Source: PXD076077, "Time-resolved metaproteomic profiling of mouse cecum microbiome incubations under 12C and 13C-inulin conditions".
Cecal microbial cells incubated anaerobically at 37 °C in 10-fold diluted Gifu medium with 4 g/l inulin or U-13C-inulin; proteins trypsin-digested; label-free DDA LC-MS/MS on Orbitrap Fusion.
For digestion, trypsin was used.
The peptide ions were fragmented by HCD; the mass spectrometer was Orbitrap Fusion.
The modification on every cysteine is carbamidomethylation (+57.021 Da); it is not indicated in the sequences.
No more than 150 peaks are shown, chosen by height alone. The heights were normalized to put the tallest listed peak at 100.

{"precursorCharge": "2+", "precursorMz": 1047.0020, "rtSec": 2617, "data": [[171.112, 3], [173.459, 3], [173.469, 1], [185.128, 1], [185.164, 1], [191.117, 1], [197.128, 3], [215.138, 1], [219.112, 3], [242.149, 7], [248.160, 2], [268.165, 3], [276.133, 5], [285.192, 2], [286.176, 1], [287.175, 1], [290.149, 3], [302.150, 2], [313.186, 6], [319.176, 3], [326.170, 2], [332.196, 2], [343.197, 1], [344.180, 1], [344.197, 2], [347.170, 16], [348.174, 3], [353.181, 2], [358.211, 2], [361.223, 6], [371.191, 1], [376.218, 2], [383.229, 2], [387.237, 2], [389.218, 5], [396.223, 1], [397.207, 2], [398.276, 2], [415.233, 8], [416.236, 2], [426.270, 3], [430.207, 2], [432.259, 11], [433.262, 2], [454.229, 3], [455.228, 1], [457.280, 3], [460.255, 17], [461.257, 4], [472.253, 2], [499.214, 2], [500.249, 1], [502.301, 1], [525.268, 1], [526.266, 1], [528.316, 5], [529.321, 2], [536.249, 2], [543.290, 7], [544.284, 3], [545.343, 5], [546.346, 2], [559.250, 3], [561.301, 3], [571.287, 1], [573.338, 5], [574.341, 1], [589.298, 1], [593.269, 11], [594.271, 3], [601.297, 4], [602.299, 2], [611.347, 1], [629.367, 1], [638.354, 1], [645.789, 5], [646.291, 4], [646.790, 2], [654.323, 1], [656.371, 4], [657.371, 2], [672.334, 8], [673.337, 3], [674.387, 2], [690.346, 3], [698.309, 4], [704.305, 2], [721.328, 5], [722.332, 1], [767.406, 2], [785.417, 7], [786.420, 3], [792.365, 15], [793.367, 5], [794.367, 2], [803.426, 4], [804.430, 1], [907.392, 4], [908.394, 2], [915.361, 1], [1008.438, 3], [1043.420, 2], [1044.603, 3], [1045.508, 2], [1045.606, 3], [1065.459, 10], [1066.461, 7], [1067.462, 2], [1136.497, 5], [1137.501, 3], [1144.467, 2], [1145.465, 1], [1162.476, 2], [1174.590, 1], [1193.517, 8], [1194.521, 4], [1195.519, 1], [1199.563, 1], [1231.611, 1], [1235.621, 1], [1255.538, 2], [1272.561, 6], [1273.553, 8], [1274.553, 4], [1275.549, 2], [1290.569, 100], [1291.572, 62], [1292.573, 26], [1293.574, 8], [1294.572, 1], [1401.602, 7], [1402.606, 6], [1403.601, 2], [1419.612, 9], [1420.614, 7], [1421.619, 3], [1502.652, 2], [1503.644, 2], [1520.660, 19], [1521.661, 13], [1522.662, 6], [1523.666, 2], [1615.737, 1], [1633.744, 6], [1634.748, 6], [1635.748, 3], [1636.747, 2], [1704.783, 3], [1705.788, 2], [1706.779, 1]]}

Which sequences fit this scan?
LGAFALTEPGAGTDAQGCQTK [0.99]

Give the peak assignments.
m/z 248.160: y2
m/z 376.218: y3
m/z 536.249: y4
m/z 593.269: y5
m/z 721.328: y6
m/z 792.365: y7
m/z 907.392: y8
m/z 1008.438: y9
m/z 1065.459: y10
m/z 1136.497: y11
m/z 1193.517: y12
m/z 1290.569: y13
m/z 645.789: y13++
m/z 1419.612: y14
m/z 1520.660: y15
m/z 1633.744: y16
m/z 1704.783: y17
m/z 171.112: b2
m/z 242.149: b3
m/z 389.218: b4
m/z 460.255: b5
m/z 573.338: b6
m/z 674.387: b7
m/z 803.426: b8
m/z 358.211: y3-H2O
m/z 704.305: y6-NH3
m/z 1272.561: y13-H2O
m/z 1273.553: y13-NH3
m/z 1401.602: y14-H2O
m/z 1502.652: y15-H2O
m/z 1615.737: y16-H2O
m/z 656.371: b7-H2O
m/z 785.417: b8-H2O
m/z 361.223: a4
m/z 432.259: a5
m/z 545.343: a6
m/z 185.128: internal AL
m/z 191.117: internal AF-CO
m/z 197.128: internal LT-H2O
m/z 215.138: internal LT
m/z 219.112: internal AF
m/z 268.165: internal ALT-H2O
m/z 276.133: internal GAF
m/z 286.176: internal ALT
m/z 290.149: internal AFA
m/z 326.170: internal LTE-H2O
m/z 332.196: internal FAL
m/z 344.180: internal LTE
m/z 347.170: internal GAFA
m/z 499.214: internal PGAGTD
m/z 348.174: internal GAFA isotope
m/z 433.262: a5 isotope
m/z 461.257: b5 isotope
m/z 546.346: a6 isotope
m/z 574.341: b6 isotope
m/z 594.271: y5 isotope
m/z 646.291: y13++ isotope
m/z 646.790: y13++ 2nd isotope
m/z 657.371: b7-H2O isotope
m/z 722.332: y6 isotope
m/z 786.420: b8-H2O isotope
m/z 793.367: y7 isotope
m/z 794.367: y7 2nd isotope
m/z 804.430: b8 isotope
m/z 908.394: y8 isotope
m/z 1066.461: y10 isotope
m/z 1067.462: y10 2nd isotope
m/z 1137.501: y11 isotope
m/z 1194.521: y12 isotope
m/z 1195.519: y12 2nd isotope
m/z 1274.553: y13-NH3 isotope
m/z 1275.549: y13-NH3 2nd isotope
m/z 1291.572: y13 isotope
m/z 1292.573: y13 2nd isotope
m/z 1293.574: y13 3rd isotope
m/z 1402.606: y14-H2O isotope
m/z 1403.601: y14-H2O 2nd isotope
m/z 1420.614: y14 isotope
m/z 1421.619: y14 2nd isotope
m/z 1503.644: y15-H2O isotope
m/z 1521.661: y15 isotope
m/z 1522.662: y15 2nd isotope
m/z 1523.666: y15 3rd isotope
m/z 1634.748: y16 isotope
m/z 1635.748: y16 2nd isotope
m/z 1636.747: y16 3rd isotope
m/z 1705.788: y17 isotope
m/z 1706.779: y17 2nd isotope

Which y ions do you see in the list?
y2, y3, y4, y5, y6, y7, y8, y9, y10, y11, y12, y13, y14, y15, y16 and y17.

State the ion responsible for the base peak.
m/z 1290.569 is y13: the last 13 residues (PGAGTDAQGCQTK), charge 1+.